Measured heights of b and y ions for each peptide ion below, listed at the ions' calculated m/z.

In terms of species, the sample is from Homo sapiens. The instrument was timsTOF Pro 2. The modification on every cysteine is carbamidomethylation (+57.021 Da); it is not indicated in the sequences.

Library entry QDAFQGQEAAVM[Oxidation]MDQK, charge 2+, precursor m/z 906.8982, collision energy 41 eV
(315.130 78%) = b3
(521.239 83%) = y4
(668.274 62%) = y5
(767.343 42%) = y6
(775.337 26%) = b7
(838.380 81%) = y7
(909.417 53%) = y8
(975.417 54%) = b9
(1038.459 51%) = y9
(1145.522 14%) = b11
(1223.539 100%) = y11
(1351.598 58%) = y12

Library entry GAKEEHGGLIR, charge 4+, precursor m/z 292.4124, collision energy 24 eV
(288.203 66%) = y2
(326.656 100%) = b6^2
(355.167 79%) = b7^2
(515.246 70%) = b5
(515.330 82%) = y5
(652.305 64%) = b6
(781.432 58%) = y7

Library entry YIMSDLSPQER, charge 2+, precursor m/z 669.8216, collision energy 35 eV
(277.155 73%) = b2
(408.195 64%) = b3
(529.273 64%) = y4
(610.254 28%) = b5
(616.305 76%) = y5
(729.389 100%) = y6
(844.416 31%) = y7
(931.448 47%) = y8
(1062.488 78%) = y9

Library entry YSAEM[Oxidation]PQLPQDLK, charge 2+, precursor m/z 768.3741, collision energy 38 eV
(260.197 57%) = y2
(375.224 45%) = y3
(451.182 79%) = b4
(503.282 30%) = y4
(598.218 38%) = b5
(600.335 100%) = y5
(713.419 32%) = y6
(841.478 36%) = y7
(936.413 42%) = b8
(938.531 42%) = y8
(1085.566 39%) = y9
(1214.609 50%) = y10
(1276.551 22%) = b11
(1372.678 32%) = y12
(1389.635 24%) = b12

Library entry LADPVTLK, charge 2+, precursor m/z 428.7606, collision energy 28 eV
(300.155 100%) = b3
(361.245 80%) = y3
(397.208 95%) = b4
(460.313 43%) = y4
(557.366 87%) = y5
(597.324 73%) = b6
(672.393 67%) = y6
(743.430 60%) = y7

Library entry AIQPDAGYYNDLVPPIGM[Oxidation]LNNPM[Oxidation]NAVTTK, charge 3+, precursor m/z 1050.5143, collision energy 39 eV
(313.187 51%) = b3
(349.208 58%) = y3
(448.277 54%) = y4
(596.304 60%) = b6
(780.392 58%) = y7
(816.389 51%) = b8
(865.434 100%) = y16^2
(877.445 45%) = y8
(971.510 86%) = y18^2
(991.488 28%) = y9
(1086.045 68%) = y20^2
(1208.522 57%) = b11
(1249.109 74%) = y22^2
(1321.606 40%) = b12
(1420.674 73%) = b13
(1422.672 50%) = y13

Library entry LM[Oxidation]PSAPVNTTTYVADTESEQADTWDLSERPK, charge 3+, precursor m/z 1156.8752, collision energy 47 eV
(261.127 100%) = b2
(400.267 49%) = y3
(445.212 66%) = b4
(516.249 62%) = b5
(566.293 58%) = y9^2
(613.301 61%) = b6
(616.341 55%) = y5
(712.370 44%) = b7
(729.425 58%) = y6
(1030.532 35%) = y8
(1379.128 67%) = y24^2
(1477.188 11%) = y26^2
(1512.707 43%) = y27^2
(1604.750 15%) = y29^2